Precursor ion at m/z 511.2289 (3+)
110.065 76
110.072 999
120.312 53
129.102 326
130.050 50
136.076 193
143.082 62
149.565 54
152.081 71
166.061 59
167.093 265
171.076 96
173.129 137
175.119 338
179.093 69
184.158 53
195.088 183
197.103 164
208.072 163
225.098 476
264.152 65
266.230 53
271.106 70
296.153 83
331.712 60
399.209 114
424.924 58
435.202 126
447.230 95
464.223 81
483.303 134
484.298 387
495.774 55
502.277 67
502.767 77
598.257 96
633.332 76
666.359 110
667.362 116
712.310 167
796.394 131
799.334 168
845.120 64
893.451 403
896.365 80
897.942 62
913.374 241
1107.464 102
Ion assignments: 110.072 -> imm. H, 136.076 -> imm. Y, 167.093 -> int(GH-CO), 175.119 -> y1, 195.088 -> int(GH), 197.103 -> a2, 225.098 -> b2, 435.202 -> y3, 464.223 -> b5-H2O, 598.257 -> y4, 712.310 -> y5, 799.334 -> y6, 896.365 -> y7-NH3, 913.374 -> y7, 1107.464 -> y9
Proposed peptides:
* SHSIGHNSNYMER (99%)
Modifications: none
Elemental formula: C62H94N22O22S
Error: +1.0 ppm

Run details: Cleavage enzyme: trypsin. Spectra were acquired by HCD fragmentation; the instrument was Q Exactive.